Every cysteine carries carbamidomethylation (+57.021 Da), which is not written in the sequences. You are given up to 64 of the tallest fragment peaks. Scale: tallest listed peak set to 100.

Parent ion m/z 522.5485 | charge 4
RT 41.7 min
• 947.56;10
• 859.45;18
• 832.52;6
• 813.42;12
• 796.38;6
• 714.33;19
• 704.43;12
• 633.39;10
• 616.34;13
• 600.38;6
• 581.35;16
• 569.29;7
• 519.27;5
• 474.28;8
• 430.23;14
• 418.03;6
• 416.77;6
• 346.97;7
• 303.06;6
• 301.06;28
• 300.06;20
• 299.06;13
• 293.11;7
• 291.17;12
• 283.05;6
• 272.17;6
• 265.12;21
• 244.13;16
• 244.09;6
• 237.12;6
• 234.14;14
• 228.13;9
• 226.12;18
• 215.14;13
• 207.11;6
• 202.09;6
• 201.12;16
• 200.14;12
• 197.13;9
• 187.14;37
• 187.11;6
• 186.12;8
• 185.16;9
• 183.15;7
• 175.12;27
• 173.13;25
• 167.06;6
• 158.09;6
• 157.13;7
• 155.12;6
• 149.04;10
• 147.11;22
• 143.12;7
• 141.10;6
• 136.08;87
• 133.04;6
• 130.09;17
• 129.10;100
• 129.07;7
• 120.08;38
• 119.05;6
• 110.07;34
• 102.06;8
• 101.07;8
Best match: DKVQAGDVITIDKATGKISK - 0.99
Calculated mass: 2086.1634 Da
Precursor mass error: +0.7 ppm
Explained intensity: 34%
From protein: RuvB-like 2 (RUVBL2, Q9Y230)
Peak labels:
* 129.10 = y1-H2O+
* 147.11 = y1+
* 714.33 = b7+
* 226.12 = b2-H2O+
* 130.09 = y1-NH3+
* 581.35 = y11++
* 244.13 = b2+
* 234.14 = y2+
* 704.43 = y7+
* 813.42 = b8+
* 947.56 = y9+
* 633.39 = y6+
* 101.07 = imm. Q
* 474.28 = y9++
* 244.09 = internal AGD
* 416.77 = y8++
* 796.38 = b8-NH3+
* 832.52 = y8+
* 519.27 = b15+++

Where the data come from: Organism of origin: Homo sapiens. Sample details: material: primary fibroblasts; treatment: interleukin 1-beta; extract: cytoplasmic fraction; method: Q Exactive, data-dependent, label-free. Cleaved with trypsin. Fragmented using HCD.